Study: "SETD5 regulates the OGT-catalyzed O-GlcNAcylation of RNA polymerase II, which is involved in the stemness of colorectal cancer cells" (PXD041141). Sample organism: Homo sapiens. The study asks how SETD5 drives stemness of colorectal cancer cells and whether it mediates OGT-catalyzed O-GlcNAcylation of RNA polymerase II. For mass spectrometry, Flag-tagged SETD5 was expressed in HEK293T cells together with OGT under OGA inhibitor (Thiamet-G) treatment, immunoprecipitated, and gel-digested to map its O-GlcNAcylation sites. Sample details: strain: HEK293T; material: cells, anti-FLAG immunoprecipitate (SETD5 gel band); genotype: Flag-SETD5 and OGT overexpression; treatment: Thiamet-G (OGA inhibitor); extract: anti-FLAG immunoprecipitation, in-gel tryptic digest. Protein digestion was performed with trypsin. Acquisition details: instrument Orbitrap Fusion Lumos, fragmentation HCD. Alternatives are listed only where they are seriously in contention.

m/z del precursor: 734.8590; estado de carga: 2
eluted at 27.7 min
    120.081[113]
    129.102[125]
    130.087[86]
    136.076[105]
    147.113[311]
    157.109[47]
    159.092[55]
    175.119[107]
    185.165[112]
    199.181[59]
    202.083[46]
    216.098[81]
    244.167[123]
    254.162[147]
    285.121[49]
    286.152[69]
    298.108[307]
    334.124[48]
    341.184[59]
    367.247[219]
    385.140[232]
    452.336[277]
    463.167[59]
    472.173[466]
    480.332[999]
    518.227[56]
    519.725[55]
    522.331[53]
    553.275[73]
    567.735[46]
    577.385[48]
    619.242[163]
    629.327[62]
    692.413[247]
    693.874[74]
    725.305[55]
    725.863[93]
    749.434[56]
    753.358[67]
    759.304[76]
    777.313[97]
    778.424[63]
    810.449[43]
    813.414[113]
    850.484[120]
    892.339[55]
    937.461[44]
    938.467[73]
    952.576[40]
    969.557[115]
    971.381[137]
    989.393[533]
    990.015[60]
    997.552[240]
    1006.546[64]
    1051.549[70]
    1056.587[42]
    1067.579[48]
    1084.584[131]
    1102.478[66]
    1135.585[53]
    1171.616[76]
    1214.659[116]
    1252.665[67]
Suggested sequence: RPLLPDGTFSSC[+47.9847]K
How sure: 90%
Competing matches: none in contention
Formula: C62H101N17O22S | Mass error: +0.5 ppm | Explained intensity: 70% | Bonds covered: 11 of 12 | Protein's organism: Homo sapiens | Neutral mass: 1467.703 Da | Order taken from the database: R1-P2
Ions assigned:
y1: 147.11
y2: 298.11
y3: 385.14
y4: 472.17
y5: 619.24
y7: 777.31
y8: 892.34
y9: 989.39
y10: 1102.48
b2: 254.16
b3: 367.25
b4: 480.33
b5: 577.39
b6: 692.41
b7: 749.43
b8: 850.48
b9: 997.55
b10: 1084.58
b11: 1171.62
y1-H2O: 129.10
y1-NH3: 130.09
y7-H2O: 759.30
y9-H2O: 971.38
a4: 452.34
a9: 969.56
a10: 1056.59
prec-H2O++: 725.86
int PDGTF: 518.23
immonium F: 120.08